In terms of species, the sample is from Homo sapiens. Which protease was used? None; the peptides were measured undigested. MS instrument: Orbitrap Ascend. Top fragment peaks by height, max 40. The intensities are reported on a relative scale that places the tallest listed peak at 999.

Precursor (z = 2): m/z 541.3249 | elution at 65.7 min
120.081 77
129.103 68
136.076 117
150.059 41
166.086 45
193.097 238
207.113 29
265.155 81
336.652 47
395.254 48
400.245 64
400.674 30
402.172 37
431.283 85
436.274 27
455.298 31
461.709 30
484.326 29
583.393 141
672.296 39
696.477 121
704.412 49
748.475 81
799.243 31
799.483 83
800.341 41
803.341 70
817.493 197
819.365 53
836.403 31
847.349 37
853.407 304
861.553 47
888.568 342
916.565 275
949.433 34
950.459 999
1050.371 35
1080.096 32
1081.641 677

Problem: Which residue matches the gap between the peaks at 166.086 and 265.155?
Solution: The residue mass of valine (V) is 99.068, which matches the gap of 99.069.

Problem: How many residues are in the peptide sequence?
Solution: Residue count: 9.

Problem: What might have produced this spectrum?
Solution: {"GYIKNKLVF": 0.99}

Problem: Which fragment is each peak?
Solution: 1081.64 (parent), 888.57 (a8), 916.57 (b8), 193.10 (a2), 817.49 (b7), 136.08 (imm Y), 431.28 (y7^2+), 799.48 (b7-18), 748.48 (y6), 265.16 (y2), 120.08 (imm F), 400.25 (b7-18^2+), 704.41 (b6), 861.55 (y7), 166.09 (y1), 455.30 (internal-NKLV), 484.33 (internal-IKNK)

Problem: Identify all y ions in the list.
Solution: y1, y2, y6 and y7.

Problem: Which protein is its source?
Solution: Dolichyl-diphosphooligosaccharide--protein glycosyltransferase subunit STT3B (STT3B, Q8TCJ2), residues 807 to 815.

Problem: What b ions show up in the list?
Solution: b6, b7 and b8.